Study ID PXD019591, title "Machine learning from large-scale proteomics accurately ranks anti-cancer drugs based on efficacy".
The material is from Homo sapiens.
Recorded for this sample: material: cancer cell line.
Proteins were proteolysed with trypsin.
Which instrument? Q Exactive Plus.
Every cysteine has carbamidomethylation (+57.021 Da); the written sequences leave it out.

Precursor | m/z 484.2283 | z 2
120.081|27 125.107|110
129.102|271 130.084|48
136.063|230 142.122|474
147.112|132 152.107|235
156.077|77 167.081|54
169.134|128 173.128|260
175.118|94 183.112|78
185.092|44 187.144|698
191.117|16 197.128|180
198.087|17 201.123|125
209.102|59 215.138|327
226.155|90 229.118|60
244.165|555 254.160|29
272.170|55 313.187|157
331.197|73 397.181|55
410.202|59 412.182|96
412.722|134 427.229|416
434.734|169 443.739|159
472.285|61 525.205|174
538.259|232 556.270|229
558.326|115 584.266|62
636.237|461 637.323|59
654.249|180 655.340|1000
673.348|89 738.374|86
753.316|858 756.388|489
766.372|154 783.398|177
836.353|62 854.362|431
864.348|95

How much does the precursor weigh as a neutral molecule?
Applying (m/z − 1.00728) × 2 yields 966.442 Da.

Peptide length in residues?
Length: 8 residues.

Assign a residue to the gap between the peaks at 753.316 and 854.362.
Gap: 101.046 | Match: threonine (T) | Residue mass: 101.048

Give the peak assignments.
147.112,y1 +K
244.165,y2 +P
525.205,y4 +NS[Phospho]
654.249,y5 +E
753.316,y6 +V
854.362,y7 +T
215.138,b2 +LT
129.102,y1-18
226.155,y2-18
313.187,y3-98
427.229,y4-98
556.270,y5-98
636.237,y5-18
655.340,y6-98
756.388,y7-98
836.353,y7-18
197.128,b2-18
187.144,a2
173.128,int TV-28
183.112,int TV-18
201.123,int TV
229.118,int VE

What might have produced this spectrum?
1. LTVENS[Phospho]PK [99%]